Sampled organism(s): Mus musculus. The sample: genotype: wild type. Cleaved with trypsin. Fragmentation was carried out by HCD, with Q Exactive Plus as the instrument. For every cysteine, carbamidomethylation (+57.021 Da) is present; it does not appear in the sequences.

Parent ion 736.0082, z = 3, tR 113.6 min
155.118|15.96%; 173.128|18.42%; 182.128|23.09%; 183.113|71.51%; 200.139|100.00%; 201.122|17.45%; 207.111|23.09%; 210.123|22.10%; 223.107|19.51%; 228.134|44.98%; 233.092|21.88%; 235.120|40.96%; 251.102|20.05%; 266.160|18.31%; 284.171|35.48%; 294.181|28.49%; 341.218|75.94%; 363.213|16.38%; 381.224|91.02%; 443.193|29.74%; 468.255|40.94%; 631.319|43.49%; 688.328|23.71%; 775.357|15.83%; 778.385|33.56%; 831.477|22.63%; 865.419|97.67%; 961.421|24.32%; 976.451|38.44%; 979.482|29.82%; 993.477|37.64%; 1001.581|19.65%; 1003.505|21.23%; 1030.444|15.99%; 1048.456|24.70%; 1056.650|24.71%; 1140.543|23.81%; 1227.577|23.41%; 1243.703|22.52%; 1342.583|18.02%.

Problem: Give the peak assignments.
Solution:
y2 284.171
y3 381.224
y4 468.255
y5 631.319
y6 778.385
y7 865.419
y8 993.477
y9 1140.543
y10 1227.577
b2 228.134
b18^2 1030.444
y2-18 266.160
y3-18 363.213
y8-17 976.451
b2-18 210.123
b6-18 688.328
b7-18 775.357
b9-18 961.421
b10-18 1048.456
a2 200.139
internal SL-28 173.128
internal SL-18 183.113
internal SL 201.122
internal YS-28 223.107
internal YS-18 233.092
internal PH 235.120
internal YS 251.102

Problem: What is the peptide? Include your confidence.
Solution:
  QVYSLDSADSFQSFYSPHK (prob. 0.99)

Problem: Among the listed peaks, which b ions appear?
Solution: b2 and b18.

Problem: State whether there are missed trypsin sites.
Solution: There are none.

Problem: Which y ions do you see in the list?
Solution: y2, y3, y4, y5, y6, y7, y8, y9 and y10.

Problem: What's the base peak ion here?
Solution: m/z 200.139 is identified as a2, representing the first 2 residues (QV), charge 1+, minus CO.